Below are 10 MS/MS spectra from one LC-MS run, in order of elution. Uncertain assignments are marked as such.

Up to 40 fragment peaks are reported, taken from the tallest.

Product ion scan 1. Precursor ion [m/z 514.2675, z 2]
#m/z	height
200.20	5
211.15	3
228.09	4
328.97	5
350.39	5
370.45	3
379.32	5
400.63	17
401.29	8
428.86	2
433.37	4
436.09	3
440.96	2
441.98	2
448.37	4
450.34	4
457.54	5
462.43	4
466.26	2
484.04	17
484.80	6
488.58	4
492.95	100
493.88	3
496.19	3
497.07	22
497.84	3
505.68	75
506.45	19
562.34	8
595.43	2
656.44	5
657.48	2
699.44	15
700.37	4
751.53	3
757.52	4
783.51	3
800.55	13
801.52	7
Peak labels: none
Best hit: none found

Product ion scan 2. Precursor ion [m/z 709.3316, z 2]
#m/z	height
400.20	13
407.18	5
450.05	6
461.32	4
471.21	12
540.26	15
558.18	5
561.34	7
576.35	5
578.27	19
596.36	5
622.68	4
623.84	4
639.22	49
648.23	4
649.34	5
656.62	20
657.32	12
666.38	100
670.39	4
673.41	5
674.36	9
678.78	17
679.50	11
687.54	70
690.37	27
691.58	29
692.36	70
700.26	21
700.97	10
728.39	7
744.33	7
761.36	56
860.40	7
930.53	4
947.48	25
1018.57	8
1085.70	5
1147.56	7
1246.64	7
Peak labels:
* 576.35 = y5
* 690.37 = y6
* 761.36 = y7
* 860.40 = y8
* 947.48 = y9
* 1018.57 = y10
* 1147.56 = y11
* 1246.64 = y12
* 400.20 = b3
* 471.21 = b4
* 657.32 = b6
* 728.39 = b7
* 1085.70 = b10
* 673.41 = y6-NH3
* 744.33 = y7-NH3
* 930.53 = y9-NH3
* 540.26 = b5-H2O
* 700.26 = precursor-H2O^2
Best hit: [+43.0058]-QVEASVANNEADK (prob. 90%)
Calculated monoisotopic mass: 1416.6481 Da
Error: +0.4 ppm
Explained intensity: 35%
Stretches of unproven order: N9-E10, A11-K13

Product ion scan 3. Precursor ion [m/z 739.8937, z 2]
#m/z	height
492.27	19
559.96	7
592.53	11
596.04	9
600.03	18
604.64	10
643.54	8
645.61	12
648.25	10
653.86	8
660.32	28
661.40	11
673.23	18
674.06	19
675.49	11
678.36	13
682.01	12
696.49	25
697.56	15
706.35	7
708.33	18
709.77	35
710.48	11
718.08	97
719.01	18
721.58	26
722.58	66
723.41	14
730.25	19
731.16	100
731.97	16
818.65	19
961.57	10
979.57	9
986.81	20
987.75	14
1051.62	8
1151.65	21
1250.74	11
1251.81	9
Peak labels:
* 492.27 = y4
* 660.32 = y6
* 979.57 = y8
* 1151.65 = y10
* 1250.74 = y11
* 675.49 = y12^2
* 818.65 = b7
* 986.81 = b9
* 600.03 = b11^2
* 961.57 = y8-H2O
* 661.40 = y6 iso1
* 987.75 = b9 iso1
* 1251.81 = y11 iso1
Best hit: KVVTARYPAPDFN isolated at M+1 (prob. 99%)
Calculated monoisotopic mass: 1476.7725 Da
Explained intensity: 25%
Stretches of unproven order: T4-A5, R6-Y7, P8-A9, P10-D11, F12-N13

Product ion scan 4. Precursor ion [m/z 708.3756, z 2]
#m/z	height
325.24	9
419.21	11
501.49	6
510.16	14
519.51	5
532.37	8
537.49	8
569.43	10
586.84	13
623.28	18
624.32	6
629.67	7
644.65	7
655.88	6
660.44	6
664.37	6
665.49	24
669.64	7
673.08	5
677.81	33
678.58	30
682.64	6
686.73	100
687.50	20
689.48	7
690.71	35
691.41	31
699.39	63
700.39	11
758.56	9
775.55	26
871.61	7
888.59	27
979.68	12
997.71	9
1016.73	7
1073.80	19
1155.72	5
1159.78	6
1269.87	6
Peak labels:
* 419.21 = y3
* 532.37 = y4
* 660.44 = y5
* 775.55 = y6
* 888.59 = y7
* 1016.73 = y8
* 1073.80 = y9
* 537.49 = y9^2
* 586.84 = y10^2
* 997.71 = b9
* 758.56 = y6-NH3
* 871.61 = y7-NH3
* 1155.72 = y10-NH3
* 325.24 = b3-H2O
* 510.16 = b5-H2O
* 623.28 = b6-H2O
* 979.68 = b9-H2O
* 699.39 = precursor-H2O^2
Best hit: ENVGQIDQITK[+43.0058]K (prob. 85%)
Calculated monoisotopic mass: 1414.7416 Da
Error: -3.5 ppm
Explained intensity: 42%
Stretches of unproven order: E1-N2, T10-K12

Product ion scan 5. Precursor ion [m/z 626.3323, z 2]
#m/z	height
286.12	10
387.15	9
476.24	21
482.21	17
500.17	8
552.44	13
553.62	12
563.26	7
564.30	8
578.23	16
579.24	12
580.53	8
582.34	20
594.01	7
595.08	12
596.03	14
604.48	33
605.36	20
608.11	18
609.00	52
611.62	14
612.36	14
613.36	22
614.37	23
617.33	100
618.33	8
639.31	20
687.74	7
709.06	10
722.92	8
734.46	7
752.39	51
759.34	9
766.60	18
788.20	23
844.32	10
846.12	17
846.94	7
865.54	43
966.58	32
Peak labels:
* 476.24 = y4
* 639.31 = y5
* 752.39 = y6
* 865.54 = y7
* 966.58 = y8
* 286.12 = b2
* 387.15 = b3
* 500.17 = b4
* 613.36 = b5
* 734.46 = y6-H2O
* 482.21 = b4-H2O
* 759.34 = b6-NH3
* 617.33 = precursor-H2O^2
Best hit: [+57.0215]-NNTILYSIEK (prob. 65%)

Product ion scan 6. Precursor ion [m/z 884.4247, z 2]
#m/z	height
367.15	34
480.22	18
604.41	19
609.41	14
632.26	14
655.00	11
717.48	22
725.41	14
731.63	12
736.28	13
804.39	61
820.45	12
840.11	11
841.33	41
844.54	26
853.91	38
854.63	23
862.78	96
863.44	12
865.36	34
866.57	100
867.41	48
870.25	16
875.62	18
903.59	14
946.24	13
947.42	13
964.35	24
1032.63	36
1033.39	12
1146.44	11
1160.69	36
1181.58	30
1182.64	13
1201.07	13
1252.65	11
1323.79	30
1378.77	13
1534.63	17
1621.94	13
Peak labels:
* 604.41 = y5
* 717.48 = y6
* 804.39 = y7
* 903.59 = y8
* 1032.63 = y9
* 1160.69 = y10
* 1323.79 = y11
* 736.28 = b6
* 865.36 = b7
* 964.35 = b8
* 1534.63 = b13
* 1621.94 = b14
* 947.42 = b8-NH3
* 875.62 = precursor-H2O^2
Best hit: [+57.0215]-SDNAYQEVSLEQLSK (prob. 50%)

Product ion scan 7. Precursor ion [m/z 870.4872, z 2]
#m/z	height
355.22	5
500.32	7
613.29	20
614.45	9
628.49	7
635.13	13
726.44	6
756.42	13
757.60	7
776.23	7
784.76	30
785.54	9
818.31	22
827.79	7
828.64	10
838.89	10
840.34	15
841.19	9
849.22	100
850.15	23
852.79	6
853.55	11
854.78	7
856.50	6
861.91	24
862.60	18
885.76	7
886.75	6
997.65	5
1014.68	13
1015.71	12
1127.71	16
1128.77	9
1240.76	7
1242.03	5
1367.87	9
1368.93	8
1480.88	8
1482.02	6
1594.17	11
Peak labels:
* 628.49 = y5
* 756.42 = y6
* 885.76 = y7
* 1014.68 = y8
* 1127.71 = y9
* 784.76 = y13^2
* 500.32 = b4
* 613.29 = b5
* 726.44 = b6
* 635.13 = b10^2
* 1367.87 = b11
* 1480.88 = b12
* 997.65 = y8-NH3
* 355.22 = b3-NH3
* 614.45 = b5 iso1
* 757.60 = y6 iso1
* 1128.77 = y9 iso1
* 1482.02 = b12 iso1
Best hit: [+43.0058]-EAQQLIEEQRVLLK (prob. 85%)
Calculated monoisotopic mass: 1738.9577 Da
Error: +1.2 ppm
Explained intensity: 37%
Stretches of unproven order: A2-Q4, L13-K14

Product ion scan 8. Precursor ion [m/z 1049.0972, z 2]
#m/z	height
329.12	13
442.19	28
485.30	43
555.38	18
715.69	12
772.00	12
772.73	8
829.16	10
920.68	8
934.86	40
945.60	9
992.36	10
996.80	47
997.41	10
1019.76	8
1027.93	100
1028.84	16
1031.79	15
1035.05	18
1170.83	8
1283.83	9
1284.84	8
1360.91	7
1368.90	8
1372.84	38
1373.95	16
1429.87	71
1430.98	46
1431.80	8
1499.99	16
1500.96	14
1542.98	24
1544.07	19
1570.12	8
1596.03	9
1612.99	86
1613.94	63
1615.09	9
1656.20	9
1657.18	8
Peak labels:
* 485.30 = y4
* 1372.84 = y11
* 1429.87 = y12
* 715.69 = y12^2
* 1542.98 = y13
* 772.00 = y13^2
* 1656.20 = y14
* 934.86 = y16^2
* 992.36 = y17^2
* 329.12 = b3
* 442.19 = b4
* 555.38 = b5
* 1368.90 = b12
* 1499.99 = b13
* 1612.99 = b14
* 1596.03 = b14-NH3
* 1373.95 = y11 iso1
* 1430.98 = y12 iso1
* 1500.96 = b13 iso1
* 1544.07 = y13 iso1
* 1613.94 = b14 iso1
* 1657.18 = y14 iso1
Best hit: [+43.0058]-ADVLLLGPQVRYMLPQLK (prob. 85%)
Calculated monoisotopic mass: 2096.1816 Da
Error: -0.8 ppm
Explained intensity: 66%
Stretches of unproven order: P8-Y12, P15-K18

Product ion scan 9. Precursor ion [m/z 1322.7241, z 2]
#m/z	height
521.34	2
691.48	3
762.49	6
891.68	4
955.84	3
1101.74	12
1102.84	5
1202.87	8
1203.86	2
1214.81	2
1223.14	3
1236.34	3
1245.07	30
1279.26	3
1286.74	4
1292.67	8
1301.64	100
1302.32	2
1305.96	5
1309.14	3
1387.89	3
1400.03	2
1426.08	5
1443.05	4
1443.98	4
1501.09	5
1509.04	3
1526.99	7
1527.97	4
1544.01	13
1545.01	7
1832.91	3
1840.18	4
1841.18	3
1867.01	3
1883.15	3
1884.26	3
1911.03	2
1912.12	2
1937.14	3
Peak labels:
* 521.34 = y5
* 691.48 = y7
* 762.49 = y8
* 891.68 = y9
* 1101.74 = y11
* 1202.87 = y12
* 1245.07 = y23^2
* 1214.81 = b10
* 1443.05 = b12
* 1544.01 = b13
* 1883.15 = b16
* 1426.08 = b12-NH3
* 1526.99 = b13-NH3
* 1937.14 = b17-NH3
* 1301.64 = a11
* 1102.84 = y11 iso1
* 1203.86 = y12 iso1
* 1443.98 = b12 iso1
* 1527.97 = b13-NH3 iso1
* 1545.01 = b13 iso1
* 1884.26 = b16 iso1
Best hit: [+43.0058]-LPLYGQELTRDITPIEAGIGFAVK (prob. 35%)

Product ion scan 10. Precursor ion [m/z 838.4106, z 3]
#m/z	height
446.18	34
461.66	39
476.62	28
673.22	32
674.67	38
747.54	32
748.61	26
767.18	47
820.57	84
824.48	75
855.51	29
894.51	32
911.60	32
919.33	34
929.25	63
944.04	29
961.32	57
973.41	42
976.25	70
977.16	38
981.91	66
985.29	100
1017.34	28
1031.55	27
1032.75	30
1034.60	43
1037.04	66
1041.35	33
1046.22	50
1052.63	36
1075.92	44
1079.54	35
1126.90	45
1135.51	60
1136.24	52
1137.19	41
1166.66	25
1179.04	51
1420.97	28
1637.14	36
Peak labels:
* 747.54 = y6
* 894.51 = y7
* 985.29 = y17^2
* 1034.60 = y18^2
* 446.18 = b4
* 674.67 = b12^2
* 767.18 = b14^2
* 1135.51 = y20^2 or b20^2
Best hit: [+43.0058]-SISDVLDMTVEDALSFFENIPK (prob. 30%)

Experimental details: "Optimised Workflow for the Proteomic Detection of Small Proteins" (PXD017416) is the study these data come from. Source species: Bacillus subtilis subsp. subtilis str. 168. Recorded for this sample: strain: 168 trp+; material: cells; extract: Lys-C digest; method: LTQ Orbitrap Elite, CID. Ion dissociation was performed by CID. Low-resolution MS/MS; allow 0.5 m/z on fragment masses.